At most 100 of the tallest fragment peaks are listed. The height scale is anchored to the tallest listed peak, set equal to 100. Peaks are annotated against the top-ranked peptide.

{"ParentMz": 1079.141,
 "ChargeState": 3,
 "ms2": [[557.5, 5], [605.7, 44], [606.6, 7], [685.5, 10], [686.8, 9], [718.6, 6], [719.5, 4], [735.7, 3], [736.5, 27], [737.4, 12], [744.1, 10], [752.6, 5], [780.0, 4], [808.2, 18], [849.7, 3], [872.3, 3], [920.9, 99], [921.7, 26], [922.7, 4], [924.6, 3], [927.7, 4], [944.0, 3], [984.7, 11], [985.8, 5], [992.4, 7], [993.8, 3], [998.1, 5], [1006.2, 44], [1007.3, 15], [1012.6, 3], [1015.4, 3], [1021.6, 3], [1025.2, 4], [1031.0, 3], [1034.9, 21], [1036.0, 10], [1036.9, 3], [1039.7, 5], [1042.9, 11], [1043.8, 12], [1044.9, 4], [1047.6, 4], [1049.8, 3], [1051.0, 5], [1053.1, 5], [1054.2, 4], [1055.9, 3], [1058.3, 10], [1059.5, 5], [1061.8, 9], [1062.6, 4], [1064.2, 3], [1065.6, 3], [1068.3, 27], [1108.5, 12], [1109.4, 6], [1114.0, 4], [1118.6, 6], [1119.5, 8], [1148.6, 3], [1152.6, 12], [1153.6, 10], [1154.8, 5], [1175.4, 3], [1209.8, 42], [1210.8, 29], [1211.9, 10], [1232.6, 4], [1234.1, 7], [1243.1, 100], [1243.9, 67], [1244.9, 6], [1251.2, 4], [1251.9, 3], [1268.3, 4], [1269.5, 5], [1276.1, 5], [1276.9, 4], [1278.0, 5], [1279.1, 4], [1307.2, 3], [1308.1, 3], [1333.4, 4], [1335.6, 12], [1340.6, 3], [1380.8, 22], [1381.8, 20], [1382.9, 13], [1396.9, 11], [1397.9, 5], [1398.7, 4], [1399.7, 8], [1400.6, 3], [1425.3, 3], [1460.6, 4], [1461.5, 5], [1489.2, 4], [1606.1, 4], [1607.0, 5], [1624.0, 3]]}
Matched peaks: 920.9 is y25++ | 605.7 is y17++ | 1209.8 is y17 | 1210.8 is y17 isotope | 808.2 is y22++ | 1152.6 is b12 | 1042.9 is y27++ | 984.7 is y14 | 685.5 is y9 | 1153.6 is b12 isotope | 744.1 is y20++ | 985.8 is y14 isotope | 557.5 is y7 | 752.6 is b8 | 927.7 is y13 | 1021.6 is b11 | 849.7 is b9
Peptide call: M[+15.9949]YQGAGGAPGDMPM[+15.9949]PGAGAGGYPGAGGGGAGAGAGAGPK [tentative, 40%] or MYQGAGGAPGDM[+15.9949]PM[+15.9949]PGAGAGGYPGAGGGGAGAGAGAGPK [doubtful, 30%] or M[+15.9949]YQGAGGAPGDM[+15.9949]PMPGAGAGGYPGAGGGGAGAGAGAGPK [doubtful, 15%]
The fragments leave the site open.
Source protein: Uncharacterized protein (SELMODRAFT_187834, D8RBE2)
Protein's organism: Selaginella moellendorffii

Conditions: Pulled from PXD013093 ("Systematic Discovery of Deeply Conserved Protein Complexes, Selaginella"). Derived from Selaginella moellendorffii. The sample: run type: fraction series; material: green tissue; extract: native protein extract, size exclusion chromatography; fraction: SEC fraction 20. Proteolytic enzyme: trypsin. Acquisition instrument: Orbitrap Fusion Lumos. Low-resolution MS/MS; allow 0.5 m/z on fragment masses.